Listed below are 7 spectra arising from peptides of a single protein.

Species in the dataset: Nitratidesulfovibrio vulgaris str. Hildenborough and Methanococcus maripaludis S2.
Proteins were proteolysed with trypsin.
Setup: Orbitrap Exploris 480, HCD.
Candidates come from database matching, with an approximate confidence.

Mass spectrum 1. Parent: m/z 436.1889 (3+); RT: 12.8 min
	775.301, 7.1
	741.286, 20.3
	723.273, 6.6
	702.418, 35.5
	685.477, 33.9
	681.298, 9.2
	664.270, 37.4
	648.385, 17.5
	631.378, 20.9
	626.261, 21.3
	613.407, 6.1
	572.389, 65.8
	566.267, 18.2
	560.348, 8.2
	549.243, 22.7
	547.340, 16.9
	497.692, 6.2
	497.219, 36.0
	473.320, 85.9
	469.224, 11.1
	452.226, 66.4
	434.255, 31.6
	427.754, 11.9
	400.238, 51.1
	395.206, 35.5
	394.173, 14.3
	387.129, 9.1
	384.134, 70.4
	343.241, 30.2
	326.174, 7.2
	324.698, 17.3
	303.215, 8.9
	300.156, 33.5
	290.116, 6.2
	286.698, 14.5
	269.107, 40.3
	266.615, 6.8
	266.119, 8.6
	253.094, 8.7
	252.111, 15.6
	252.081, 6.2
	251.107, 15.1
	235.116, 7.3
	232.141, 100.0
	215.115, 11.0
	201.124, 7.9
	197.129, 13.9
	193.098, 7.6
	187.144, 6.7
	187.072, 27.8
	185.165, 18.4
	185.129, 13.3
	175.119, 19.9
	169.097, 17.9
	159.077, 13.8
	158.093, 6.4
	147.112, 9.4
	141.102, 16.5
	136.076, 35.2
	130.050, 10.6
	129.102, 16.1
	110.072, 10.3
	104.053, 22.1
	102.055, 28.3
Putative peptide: MHDLEDNGYGR
Posterior probability: 0.99
Could also be: none in contention
Peak labels:
* 102.06 = imm. E
* 104.05 = imm. M
* 110.07 = imm. H
* 136.08 = imm. Y
* 158.09 = y1-NH3
* 175.12 = y1
* 215.12 = y2-NH3
* 232.14 = y2
* 253.09 = int(HD)
* 269.11 = b2
* 384.13 = b3
* 395.21 = y3
* 452.23 = y4
* 469.22 = a4
* 497.22 = b4
* 549.24 = y5-NH3
* 566.27 = y5
* 626.26 = b5
* 664.27 = y6-NH3
* 681.30 = y6
* 723.27 = b6-H2O
* 741.29 = b6

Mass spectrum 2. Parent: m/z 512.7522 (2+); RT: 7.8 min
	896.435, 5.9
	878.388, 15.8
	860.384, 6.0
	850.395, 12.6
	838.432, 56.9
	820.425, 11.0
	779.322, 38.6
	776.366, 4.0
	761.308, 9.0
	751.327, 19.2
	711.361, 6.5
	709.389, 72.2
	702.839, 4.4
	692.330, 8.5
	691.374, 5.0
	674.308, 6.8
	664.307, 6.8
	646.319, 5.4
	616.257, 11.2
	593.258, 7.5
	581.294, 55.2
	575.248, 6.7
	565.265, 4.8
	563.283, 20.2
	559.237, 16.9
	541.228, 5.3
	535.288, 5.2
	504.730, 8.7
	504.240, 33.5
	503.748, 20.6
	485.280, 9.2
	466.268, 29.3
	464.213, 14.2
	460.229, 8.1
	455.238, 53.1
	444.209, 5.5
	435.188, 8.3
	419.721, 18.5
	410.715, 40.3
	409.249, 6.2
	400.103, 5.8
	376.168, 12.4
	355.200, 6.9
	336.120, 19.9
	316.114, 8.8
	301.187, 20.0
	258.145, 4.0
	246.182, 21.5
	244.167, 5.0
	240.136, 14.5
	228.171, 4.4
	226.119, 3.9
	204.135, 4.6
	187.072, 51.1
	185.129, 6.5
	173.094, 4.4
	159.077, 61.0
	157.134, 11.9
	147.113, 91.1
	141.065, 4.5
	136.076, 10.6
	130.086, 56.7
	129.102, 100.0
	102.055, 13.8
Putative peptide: DAEKDGYVK
Posterior probability: 0.99
Could also be: none in contention
Peak labels:
* 102.06 = imm. E
* 129.10 = y1-H2O
* 130.09 = y1-NH3
* 136.08 = imm. Y
* 147.11 = y1
* 159.08 = a2
* 187.07 = b2
* 228.17 = y2-H2O
* 240.14 = int(EK-H2O)
* 246.18 = y2
* 258.15 = int(EK)
* 316.11 = b3
* 336.12 = int(DGY)
* 355.20 = y6++
* 409.25 = y3
* 410.72 = y7-H2O++
* 419.72 = y7++
* 435.19 = int(DGYV)
* 444.21 = b4
* 455.24 = y8++
* 464.21 = int(KDGY)
* 466.27 = y4
* 503.75 = precursor-H2O++
* 504.24 = precursor-NH3++
* 541.23 = b5-H2O
* 559.24 = b5
* 563.28 = y5-H2O
* 581.29 = y5
* 616.26 = b6
* 691.37 = y6-H2O
* 709.39 = y6
* 751.33 = a7
* 761.31 = b7-H2O
* 779.32 = b7
* 820.43 = y7-H2O
* 838.43 = y7
* 850.40 = a8
* 860.38 = b8-H2O
* 878.39 = b8

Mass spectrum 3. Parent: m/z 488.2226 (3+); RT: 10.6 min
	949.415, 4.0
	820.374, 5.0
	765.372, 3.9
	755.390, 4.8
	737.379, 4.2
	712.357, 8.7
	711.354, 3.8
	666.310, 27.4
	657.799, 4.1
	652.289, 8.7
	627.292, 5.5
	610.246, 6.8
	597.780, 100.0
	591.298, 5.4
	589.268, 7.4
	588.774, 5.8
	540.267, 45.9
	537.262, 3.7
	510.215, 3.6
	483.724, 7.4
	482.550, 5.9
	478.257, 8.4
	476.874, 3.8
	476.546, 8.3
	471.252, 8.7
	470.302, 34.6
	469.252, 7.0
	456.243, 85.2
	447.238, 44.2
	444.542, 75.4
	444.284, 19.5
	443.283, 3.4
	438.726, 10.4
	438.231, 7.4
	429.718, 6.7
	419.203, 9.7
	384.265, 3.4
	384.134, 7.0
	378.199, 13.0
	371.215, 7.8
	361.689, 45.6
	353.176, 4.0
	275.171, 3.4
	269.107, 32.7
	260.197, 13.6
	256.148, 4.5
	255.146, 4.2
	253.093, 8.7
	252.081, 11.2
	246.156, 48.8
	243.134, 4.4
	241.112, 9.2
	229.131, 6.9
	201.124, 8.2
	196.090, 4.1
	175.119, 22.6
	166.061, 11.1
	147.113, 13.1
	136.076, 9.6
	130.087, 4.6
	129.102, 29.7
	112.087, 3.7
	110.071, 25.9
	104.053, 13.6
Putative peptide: MHDLEDNGYGRR
Posterior probability: 0.99
Could also be: none in contention
Peak labels:
* 104.05 = imm. M
* 110.07 = imm. H
* 112.09 = imm. R-NH3
* 136.08 = imm. Y
* 175.12 = y1
* 241.11 = a2
* 243.13 = int(LE)
* 253.09 = int(HD)
* 269.11 = b2
* 353.18 = y6-NH3++
* 361.69 = y6++
* 371.22 = y3-NH3
* 384.13 = b3
* 419.20 = y7++
* 444.54 = y11+++
* 482.55 = precursor-NH3+++
* 483.72 = y8++
* 540.27 = y9++
* 588.77 = y10-H2O++
* 589.27 = y10-NH3++
* 591.30 = y5-NH3
* 597.78 = y10++
* 657.80 = y11-NH3++
* 666.31 = y11++
* 820.37 = y7-NH3
* 949.42 = y8-NH3

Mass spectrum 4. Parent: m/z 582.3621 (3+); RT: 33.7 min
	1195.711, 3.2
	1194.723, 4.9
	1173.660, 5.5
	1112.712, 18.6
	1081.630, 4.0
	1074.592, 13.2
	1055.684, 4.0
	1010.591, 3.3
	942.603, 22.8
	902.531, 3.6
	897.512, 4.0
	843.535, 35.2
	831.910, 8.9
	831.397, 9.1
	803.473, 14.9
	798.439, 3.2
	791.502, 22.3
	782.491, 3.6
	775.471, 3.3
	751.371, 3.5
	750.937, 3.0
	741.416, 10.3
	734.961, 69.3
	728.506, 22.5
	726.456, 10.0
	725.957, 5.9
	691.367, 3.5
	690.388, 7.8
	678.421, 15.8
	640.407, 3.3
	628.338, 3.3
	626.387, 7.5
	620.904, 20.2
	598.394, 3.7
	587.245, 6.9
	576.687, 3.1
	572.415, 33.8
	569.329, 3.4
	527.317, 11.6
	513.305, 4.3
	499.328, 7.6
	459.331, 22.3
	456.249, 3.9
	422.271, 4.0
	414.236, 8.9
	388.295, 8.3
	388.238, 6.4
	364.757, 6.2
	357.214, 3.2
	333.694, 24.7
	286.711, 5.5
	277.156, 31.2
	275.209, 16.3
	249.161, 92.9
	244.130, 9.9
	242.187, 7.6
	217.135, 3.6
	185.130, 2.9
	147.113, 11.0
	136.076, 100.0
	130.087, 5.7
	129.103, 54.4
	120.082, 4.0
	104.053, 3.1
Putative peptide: YLLDKGIVDGVLALKK
Posterior probability: 0.99
Could also be: none in contention
Peak labels:
* 129.10 = y1-H2O
* 130.09 = y1-NH3
* 136.08 = imm. Y
* 147.11 = y1
* 185.13 = int(LA)
* 242.19 = int(LK)
* 244.13 = int(DK)
* 249.16 = a2
* 275.21 = y2
* 277.16 = b2
* 286.71 = y5++
* 357.21 = int(LDK)
* 364.76 = y7++
* 388.30 = y3
* 414.24 = int(LDKG)
* 422.27 = y8++
* 459.33 = y4
* 572.42 = y5
* 576.69 = precursor-NH3+++
* 620.90 = y12++
* 678.42 = y13++
* 690.39 = b6
* 725.96 = y14-H2O++
* 726.46 = y14-NH3++
* 728.51 = y7
* 734.96 = y14++
* 775.47 = a7
* 782.49 = y15-H2O++
* 791.50 = y15++
* 803.47 = b7
* 843.54 = y8
* 902.53 = b8
* 942.60 = y9
* 1055.68 = y10
* 1074.59 = b10
* 1112.71 = y11
* 1173.66 = b11

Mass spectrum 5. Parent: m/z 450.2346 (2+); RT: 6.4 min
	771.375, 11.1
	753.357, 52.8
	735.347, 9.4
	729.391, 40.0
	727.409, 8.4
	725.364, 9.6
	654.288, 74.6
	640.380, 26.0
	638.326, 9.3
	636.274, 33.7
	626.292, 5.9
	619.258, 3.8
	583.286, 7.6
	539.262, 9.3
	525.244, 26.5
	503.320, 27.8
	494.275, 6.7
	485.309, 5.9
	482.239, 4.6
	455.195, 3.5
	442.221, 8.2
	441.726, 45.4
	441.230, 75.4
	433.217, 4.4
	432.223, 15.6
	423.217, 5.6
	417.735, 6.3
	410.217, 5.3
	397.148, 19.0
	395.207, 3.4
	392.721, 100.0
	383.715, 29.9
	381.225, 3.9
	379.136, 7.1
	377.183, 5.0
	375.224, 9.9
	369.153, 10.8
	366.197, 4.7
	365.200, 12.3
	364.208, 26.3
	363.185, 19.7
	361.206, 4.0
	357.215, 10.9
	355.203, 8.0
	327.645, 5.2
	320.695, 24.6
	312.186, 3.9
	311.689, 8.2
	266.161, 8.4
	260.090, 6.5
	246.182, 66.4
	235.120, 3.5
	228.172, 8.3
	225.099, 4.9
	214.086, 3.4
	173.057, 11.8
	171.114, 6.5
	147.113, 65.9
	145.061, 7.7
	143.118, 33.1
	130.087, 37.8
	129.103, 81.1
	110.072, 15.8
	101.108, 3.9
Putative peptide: DGSHKEVK
Posterior probability: 0.99
Could also be: none in contention
Peak labels:
* 101.11 = imm. K
* 110.07 = imm. H
* 129.10 = y1-H2O
* 130.09 = y1-NH3
* 145.06 = a2
* 147.11 = y1
* 173.06 = b2
* 225.10 = int(SH)
* 228.17 = y2-H2O
* 246.18 = y2
* 260.09 = b3
* 266.16 = int(HK)
* 311.69 = y5-H2O++
* 320.70 = y5++
* 327.65 = b6++
* 355.20 = y6-H2O++
* 357.22 = y3-H2O
* 364.21 = y6++
* 369.15 = a4
* 375.22 = y3
* 377.18 = b7++
* 379.14 = b4-H2O
* 383.72 = y7-H2O++
* 392.72 = y7++
* 395.21 = int(HKE)
* 397.15 = b4
* 410.22 = int(GSHK)
* 441.23 = precursor-H2O++
* 441.73 = precursor-NH3++
* 482.24 = int(SHKE)
* 485.31 = y4-H2O
* 494.28 = int(HKEV)
* 503.32 = y4
* 525.24 = b5
* 626.29 = a6
* 636.27 = b6-H2O
* 640.38 = y5
* 654.29 = b6
* 725.36 = a7
* 727.41 = y6
* 735.35 = b7-H2O
* 753.36 = b7

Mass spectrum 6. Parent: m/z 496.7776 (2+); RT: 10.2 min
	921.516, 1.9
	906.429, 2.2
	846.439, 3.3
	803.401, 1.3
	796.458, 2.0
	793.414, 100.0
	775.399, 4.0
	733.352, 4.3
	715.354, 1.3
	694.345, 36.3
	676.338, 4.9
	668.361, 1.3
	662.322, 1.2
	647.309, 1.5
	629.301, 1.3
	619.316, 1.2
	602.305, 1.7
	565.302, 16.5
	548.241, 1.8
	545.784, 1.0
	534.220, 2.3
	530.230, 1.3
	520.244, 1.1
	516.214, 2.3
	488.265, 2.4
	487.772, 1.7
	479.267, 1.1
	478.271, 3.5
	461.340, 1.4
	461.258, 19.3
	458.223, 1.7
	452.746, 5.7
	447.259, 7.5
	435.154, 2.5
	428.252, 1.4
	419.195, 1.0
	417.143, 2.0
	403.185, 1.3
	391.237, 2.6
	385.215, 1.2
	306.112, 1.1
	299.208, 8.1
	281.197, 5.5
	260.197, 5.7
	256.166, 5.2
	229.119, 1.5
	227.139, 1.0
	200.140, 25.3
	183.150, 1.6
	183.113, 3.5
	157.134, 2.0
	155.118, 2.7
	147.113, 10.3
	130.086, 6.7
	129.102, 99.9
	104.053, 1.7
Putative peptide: AKVESSMLK
Posterior probability: 0.99
Could also be: none in contention
Peak labels:
* 104.05 = imm. M
* 129.10 = y1-H2O
* 130.09 = y1-NH3
* 147.11 = y1
* 183.11 = b2-NH3
* 200.14 = b2
* 229.12 = int(VE)
* 260.20 = y2
* 281.20 = b3-H2O
* 299.21 = b3
* 306.11 = int(SSM)
* 391.24 = y3
* 403.19 = int(VESS)
* 419.20 = int(SSML)
* 428.25 = b4
* 435.15 = int(ESSM)
* 452.75 = y8-NH3++
* 461.26 = y8++
* 478.27 = y4
* 487.77 = precursor-H2O++
* 488.27 = precursor-NH3++
* 565.30 = y5
* 676.34 = y6-H2O
* 694.35 = y6
* 733.35 = b7
* 775.40 = y7-H2O
* 793.41 = y7
* 846.44 = b8
* 921.52 = y8

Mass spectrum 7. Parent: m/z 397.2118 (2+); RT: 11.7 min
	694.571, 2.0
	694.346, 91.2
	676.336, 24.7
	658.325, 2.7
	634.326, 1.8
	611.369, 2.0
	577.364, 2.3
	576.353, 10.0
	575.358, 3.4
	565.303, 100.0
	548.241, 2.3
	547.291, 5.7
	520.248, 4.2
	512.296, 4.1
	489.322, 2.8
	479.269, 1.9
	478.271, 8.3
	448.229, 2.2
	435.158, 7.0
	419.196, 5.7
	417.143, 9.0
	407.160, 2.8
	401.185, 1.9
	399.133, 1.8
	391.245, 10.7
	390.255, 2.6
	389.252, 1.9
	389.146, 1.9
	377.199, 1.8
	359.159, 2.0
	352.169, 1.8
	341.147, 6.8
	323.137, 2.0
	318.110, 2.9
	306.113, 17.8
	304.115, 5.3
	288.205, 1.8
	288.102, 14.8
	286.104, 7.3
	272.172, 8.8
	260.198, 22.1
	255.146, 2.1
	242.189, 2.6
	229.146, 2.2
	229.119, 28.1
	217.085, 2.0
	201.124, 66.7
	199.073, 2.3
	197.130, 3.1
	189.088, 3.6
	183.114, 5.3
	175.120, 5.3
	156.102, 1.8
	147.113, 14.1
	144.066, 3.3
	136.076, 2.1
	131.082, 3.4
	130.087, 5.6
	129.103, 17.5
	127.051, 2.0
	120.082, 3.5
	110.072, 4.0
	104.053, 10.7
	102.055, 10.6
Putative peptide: VESSMLK
Posterior probability: 0.99
Could also be: none in contention
Peak labels:
* 102.06 = imm. E
* 104.05 = imm. M
* 129.10 = y1-H2O
* 130.09 = y1-NH3
* 147.11 = y1
* 189.09 = int(ES-CO)
* 199.07 = int(ES-H2O)
* 201.12 = a2
* 217.09 = int(ES)
* 229.12 = b2
* 242.19 = y2-H2O
* 260.20 = y2
* 286.10 = int(ESS-H2O)
* 288.10 = int(SSM-H2O)
* 304.12 = int(ESS)
* 306.11 = int(SSM)
* 419.20 = int(SSML)
* 435.16 = int(ESSM)
* 478.27 = y4
* 547.29 = y5-H2O
* 565.30 = y5
* 676.34 = y6-H2O
* 694.35 = y6

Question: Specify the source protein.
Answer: F420-dependent formate dehydrogenase 1 subunit beta (fdhB1, Q6LXQ2, Methanococcus maripaludis).

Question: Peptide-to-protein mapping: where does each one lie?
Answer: YLLDKGIVDGVLALKK (31-46), DGSHKEVK (164-171), MHDLEDNGYGR (172-182), MHDLEDNGYGRR (172-183), DAEKDGYVK (230-238), AKVESSMLK (251-259), VESSMLK (253-259).

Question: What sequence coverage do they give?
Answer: Of 387 residues, they cover 54 (14%).